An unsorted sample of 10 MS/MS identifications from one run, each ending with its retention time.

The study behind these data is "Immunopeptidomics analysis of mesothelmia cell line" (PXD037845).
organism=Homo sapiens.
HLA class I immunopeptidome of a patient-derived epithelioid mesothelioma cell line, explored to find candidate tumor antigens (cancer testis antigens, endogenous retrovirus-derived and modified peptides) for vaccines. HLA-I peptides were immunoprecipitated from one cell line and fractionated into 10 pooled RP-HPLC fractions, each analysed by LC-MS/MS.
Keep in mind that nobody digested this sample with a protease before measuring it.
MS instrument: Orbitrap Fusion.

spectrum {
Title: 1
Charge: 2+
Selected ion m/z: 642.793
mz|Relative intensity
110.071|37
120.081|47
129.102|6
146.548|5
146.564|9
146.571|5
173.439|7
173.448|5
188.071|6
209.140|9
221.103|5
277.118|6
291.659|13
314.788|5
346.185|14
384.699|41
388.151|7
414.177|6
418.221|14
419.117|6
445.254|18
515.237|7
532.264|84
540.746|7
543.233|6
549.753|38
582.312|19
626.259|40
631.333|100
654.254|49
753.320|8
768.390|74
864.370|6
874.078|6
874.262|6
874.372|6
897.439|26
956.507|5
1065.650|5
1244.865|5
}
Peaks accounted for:
* 418.221 = y3 +GRW
* 532.264 = y4 +N
* 631.333 = y5 +V
* 768.390 = y6 +H
* 384.699 = y6 2+
* 897.439 = y7 +E
* 388.151 = b3 +[-17.0265]-QEF
* 654.254 = b5 +EH
* 753.320 = b6 +V
* 540.746 = b9 2+ +NGR
* 515.237 = y4-NH3
* 626.259 = a5
* 277.118 = internal EF
* 414.177 = internal FEH
* 110.071 = immonium H
* 120.081 = immonium F
Interpretation: [-17.0265]-QEFEHVNGRW
Est. probability: 0.99
Close rivals: none found
Elution time: 52.9 minutes

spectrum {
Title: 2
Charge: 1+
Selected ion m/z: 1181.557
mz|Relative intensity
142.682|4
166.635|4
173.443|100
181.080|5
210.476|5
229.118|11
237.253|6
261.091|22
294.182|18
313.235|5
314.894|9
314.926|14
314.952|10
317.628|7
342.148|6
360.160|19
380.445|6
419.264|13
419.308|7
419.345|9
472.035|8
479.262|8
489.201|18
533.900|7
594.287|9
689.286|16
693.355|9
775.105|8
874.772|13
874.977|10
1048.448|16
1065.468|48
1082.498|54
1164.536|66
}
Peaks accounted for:
* 294.182 = y2 +KF
* 479.262 = y4 +GQ
* 594.287 = y5 +D
* 693.355 = y6 +V
* 261.091 = b2 +ME
* 360.160 = b3 +V
* 489.201 = b4 +E
* 1164.536 = precursor-NH3
Interpretation: MEVEVDGQKF
Est. probability: 0.99
Close rivals: none found
Elution time: 56.2 minutes

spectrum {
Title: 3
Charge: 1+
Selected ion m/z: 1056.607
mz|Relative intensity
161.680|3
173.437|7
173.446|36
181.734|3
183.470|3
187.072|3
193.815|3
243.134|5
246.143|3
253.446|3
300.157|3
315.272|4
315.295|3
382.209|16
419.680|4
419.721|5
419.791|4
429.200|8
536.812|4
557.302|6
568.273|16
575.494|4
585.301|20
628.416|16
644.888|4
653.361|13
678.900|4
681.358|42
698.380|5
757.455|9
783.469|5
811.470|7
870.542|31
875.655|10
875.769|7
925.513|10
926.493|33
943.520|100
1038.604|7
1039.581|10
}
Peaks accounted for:
* 246.143 = y2 +NL
* 628.416 = y5 +RLI
* 757.455 = y6 +E
* 870.542 = y7 +I
* 187.072 = b2 +GE
* 300.157 = b3 +I
* 429.200 = b4 +E
* 585.301 = b5 +R
* 698.380 = b6 +L
* 811.470 = b7 +I
* 925.513 = b8 +N
* 568.273 = b5-NH3
* 681.358 = b6-NH3
* 557.302 = a5
* 783.469 = a7
* 1038.604 = precursor-H2O
* 1039.581 = precursor-NH3
Interpretation: GEIERLINL
Est. probability: 0.99
Close rivals: none found
Elution time: 104.8 minutes

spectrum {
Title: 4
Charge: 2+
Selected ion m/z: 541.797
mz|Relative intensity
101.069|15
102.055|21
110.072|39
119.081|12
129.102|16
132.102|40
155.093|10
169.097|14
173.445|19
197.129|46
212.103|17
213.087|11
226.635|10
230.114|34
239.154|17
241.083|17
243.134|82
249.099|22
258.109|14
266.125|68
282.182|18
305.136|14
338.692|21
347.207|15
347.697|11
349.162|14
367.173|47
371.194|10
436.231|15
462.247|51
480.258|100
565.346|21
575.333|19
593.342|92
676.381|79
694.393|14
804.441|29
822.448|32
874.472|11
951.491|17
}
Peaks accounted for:
* 132.102 = y1 +L
* 266.125 = b2 +HQ
* 367.173 = b3 +T
* 480.258 = b4 +I
* 593.342 = b5 +L
* 694.393 = b6 +T
* 347.697 = b6 2+
* 822.448 = b7 +Q
* 951.491 = b8 +E
* 243.134 = y2-H2O
* 371.194 = y3-H2O
* 249.099 = b2-NH3
* 349.162 = b3-H2O
* 462.247 = b4-H2O
* 575.333 = b5-H2O
* 676.381 = b6-H2O
* 338.692 = b6-H2O 2+
* 804.441 = b7-H2O
* 565.346 = a5
* 212.103 = internal QT-H2O
* 230.114 = internal QT
* 258.109 = internal QE
* 102.055 = immonium E
* 110.072 = immonium H
Interpretation: HQTILTQEL
Est. probability: 0.99
Close rivals: none found
Elution time: 49.7 minutes

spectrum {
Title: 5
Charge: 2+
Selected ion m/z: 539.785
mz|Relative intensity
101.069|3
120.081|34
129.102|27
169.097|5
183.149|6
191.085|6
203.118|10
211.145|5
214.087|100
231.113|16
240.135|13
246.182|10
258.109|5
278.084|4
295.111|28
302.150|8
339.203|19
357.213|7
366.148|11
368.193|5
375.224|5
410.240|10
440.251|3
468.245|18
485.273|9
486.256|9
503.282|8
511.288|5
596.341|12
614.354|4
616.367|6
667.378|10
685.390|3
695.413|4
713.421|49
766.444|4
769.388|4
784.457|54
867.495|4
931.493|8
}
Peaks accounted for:
* 246.182 = y2 +KV
* 375.224 = y3 +E
* 503.282 = y4 +Q
* 616.367 = y5 +L
* 713.421 = y6 +P
* 357.213 = y6 2+
* 784.457 = y7 +A
* 931.493 = y8 +M[+15.9949]
* 295.111 = b2 +FM[+15.9949]
* 366.148 = b3 +A
* 485.273 = y4-H2O
* 486.256 = y4-NH3
* 695.413 = y6-H2O
* 766.444 = y7-H2O
* 867.495 = y8-CH4SO
* 231.113 = b2-CH4SO
* 302.150 = b3-CH4SO
* 769.388 = b7-CH4SO
* 169.097 = internal AP
* 183.149 = internal PL-CO
* 211.145 = internal PL
* 258.109 = internal QE
* 339.203 = internal PLQ
* 410.240 = internal APLQ
* 468.245 = internal PLQE
* 596.341 = internal PLQEK
* 120.081 = immonium F
Interpretation: FM[+15.9949]APLQEKV
Est. probability: 0.99
Close rivals: none found
Elution time: 43.9 minutes

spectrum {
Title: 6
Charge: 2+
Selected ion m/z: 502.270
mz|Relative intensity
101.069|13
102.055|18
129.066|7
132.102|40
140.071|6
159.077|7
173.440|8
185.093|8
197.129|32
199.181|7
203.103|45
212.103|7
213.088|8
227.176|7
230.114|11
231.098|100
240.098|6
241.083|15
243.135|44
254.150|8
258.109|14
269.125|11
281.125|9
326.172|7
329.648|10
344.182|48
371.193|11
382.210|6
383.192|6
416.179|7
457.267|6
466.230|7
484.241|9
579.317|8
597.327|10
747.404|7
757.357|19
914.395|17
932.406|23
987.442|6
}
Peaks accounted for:
* 132.102 = y1 +I
* 231.098 = b2 +TE
* 344.182 = b3 +I
* 457.267 = b4 +L
* 243.135 = y2-H2O
* 371.193 = y3-H2O
* 213.088 = b2-H2O
* 326.172 = b3-H2O
* 597.327 = b6-H2O
* 203.103 = a2
* 159.077 = internal GT
* 199.181 = internal IL-CO
* 212.103 = internal TQ-H2O
* 227.176 = internal IL
* 230.114 = internal TQ
* 240.098 = internal QE-H2O
* 258.109 = internal QE
* 416.179 = internal GTQE
* 102.055 = immonium E
Interpretation: TEILGTQEI
Est. probability: 0.99
Close rivals: none found
Elution time: 65.8 minutes

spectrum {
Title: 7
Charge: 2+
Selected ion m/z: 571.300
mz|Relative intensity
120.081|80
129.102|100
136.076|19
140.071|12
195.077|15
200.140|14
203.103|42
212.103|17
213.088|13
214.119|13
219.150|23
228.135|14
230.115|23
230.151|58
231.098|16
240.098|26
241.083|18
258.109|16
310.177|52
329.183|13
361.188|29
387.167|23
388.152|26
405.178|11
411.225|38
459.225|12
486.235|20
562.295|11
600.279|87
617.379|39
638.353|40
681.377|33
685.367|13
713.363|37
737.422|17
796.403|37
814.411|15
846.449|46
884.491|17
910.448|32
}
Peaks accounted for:
* 310.177 = y2 +KY
* 411.225 = y3 +T
* 638.353 = y5 +NI
* 737.422 = y6 +V
* 884.491 = y7 +F
* 258.109 = b2 +QE
* 405.178 = b3 +F
* 240.098 = b2-H2O
* 241.083 = b2-NH3
* 387.167 = b3-H2O
* 388.152 = b3-NH3
* 486.235 = b4-H2O
* 600.279 = b5-H2O
* 713.363 = b6-H2O
* 814.411 = b7-H2O
* 230.115 = a2
* 562.295 = precursor-H2O 2+
* 200.140 = internal NI-CO
* 214.119 = internal VN
* 228.135 = internal NI
* 230.151 = internal TK
* 329.183 = internal NIT
* 361.188 = internal FVN
* 120.081 = immonium F
* 136.076 = immonium Y
Interpretation: QEFVNITKY
Est. probability: 0.99
Close rivals: none found
Elution time: 52.9 minutes

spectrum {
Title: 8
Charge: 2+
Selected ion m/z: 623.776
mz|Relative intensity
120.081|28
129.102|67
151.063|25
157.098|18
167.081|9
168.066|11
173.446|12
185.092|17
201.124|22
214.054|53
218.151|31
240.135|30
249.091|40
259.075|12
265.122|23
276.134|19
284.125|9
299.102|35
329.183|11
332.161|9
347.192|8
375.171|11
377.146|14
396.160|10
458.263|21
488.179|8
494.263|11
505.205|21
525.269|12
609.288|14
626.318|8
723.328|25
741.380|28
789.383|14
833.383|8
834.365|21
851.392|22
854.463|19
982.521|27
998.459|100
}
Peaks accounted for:
* 218.151 = y2 +KA
* 347.192 = y3 +E
* 494.263 = y4 +F
* 609.288 = y5 +D
* 723.328 = y6 +N
* 851.392 = y7 +Q
* 998.459 = y8 +F
* 249.091 = b2 +TM[+15.9949]
* 396.160 = b3 +F
* 201.124 = y2-NH3
* 329.183 = y3-H2O
* 833.383 = y7-H2O
* 834.365 = y7-NH3
* 185.092 = b2-CH4SO
* 332.161 = b3-CH4SO
* 377.146 = internal NDF
* 505.205 = internal FQND
* 120.081 = immonium F
Interpretation: TM[+15.9949]FQNDFEKA
Est. probability: 0.99
Close rivals: none found
Probable second peptide in the scan: KEVTPEGLQM[+15.9949]V [z=2] - y2 265.122, b4 458.263, b7 741.380, y7 789.383, b8 854.463, b9 982.521
Elution time: 40.2 minutes

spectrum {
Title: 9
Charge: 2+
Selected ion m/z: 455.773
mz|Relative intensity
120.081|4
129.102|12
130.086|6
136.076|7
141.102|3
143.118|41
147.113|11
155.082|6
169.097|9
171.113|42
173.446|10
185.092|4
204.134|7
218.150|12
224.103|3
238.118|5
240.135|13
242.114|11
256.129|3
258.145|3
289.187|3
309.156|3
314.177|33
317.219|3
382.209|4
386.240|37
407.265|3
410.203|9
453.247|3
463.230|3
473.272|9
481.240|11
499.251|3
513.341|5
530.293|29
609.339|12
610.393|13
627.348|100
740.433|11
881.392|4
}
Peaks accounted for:
* 147.113 = y1 +K
* 218.150 = y2 +A
* 289.187 = y3 +A
* 386.240 = y4 +P
* 473.272 = y5 +S
* 530.293 = y6 +G
* 627.348 = y7 +P
* 314.177 = y7 2+
* 740.433 = y8 +L
* 171.113 = b2 +AV
* 129.102 = y1-H2O
* 130.086 = y1-NH3
* 609.339 = y7-H2O
* 143.118 = a2
* 141.102 = internal PA-CO
* 155.082 = internal PG
* 169.097 = internal PA
* 185.092 = internal SP
* 224.103 = internal PGS-H2O
* 238.118 = internal SPA-H2O
* 240.135 = internal PAA
* 242.114 = internal PGS
* 256.129 = internal SPA
* 410.203 = internal PGSPA
* 481.240 = internal PGSPAA
Interpretation: AVLPGSPAAK
Est. probability: 0.99
Close rivals: none found
Elution time: 29.5 minutes

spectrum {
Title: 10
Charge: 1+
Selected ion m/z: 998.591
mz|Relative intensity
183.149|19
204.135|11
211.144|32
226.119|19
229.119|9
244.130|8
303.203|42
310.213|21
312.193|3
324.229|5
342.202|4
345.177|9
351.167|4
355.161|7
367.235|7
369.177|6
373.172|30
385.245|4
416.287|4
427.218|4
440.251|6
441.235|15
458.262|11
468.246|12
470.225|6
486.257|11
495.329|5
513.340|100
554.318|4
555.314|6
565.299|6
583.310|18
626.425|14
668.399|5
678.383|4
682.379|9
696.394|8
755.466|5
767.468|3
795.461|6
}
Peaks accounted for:
* 204.135 = y2 +GK
* 303.203 = y3 +V
* 416.287 = y4 +I
* 513.340 = y5 +P
* 626.425 = y6 +L
* 755.466 = y7 +E
* 244.130 = b3 +GSV
* 373.172 = b4 +E
* 486.257 = b5 +L
* 583.310 = b6 +P
* 696.394 = b7 +I
* 795.461 = b8 +V
* 468.246 = b5-H2O
* 565.299 = b6-H2O
* 678.383 = b7-H2O
* 345.177 = a4
* 458.262 = a5
* 555.314 = a6
* 668.399 = a7
* 767.468 = a8
* 183.149 = internal LP-CO
* 211.144 = internal LP
* 229.119 = internal VE
* 310.213 = internal PIV
* 324.229 = internal LPI
* 342.202 = internal VEL
* 367.235 = internal PIVG
Interpretation: GSVELPIVGK
Est. probability: 0.99
Close rivals: none found
Elution time: 53.7 minutes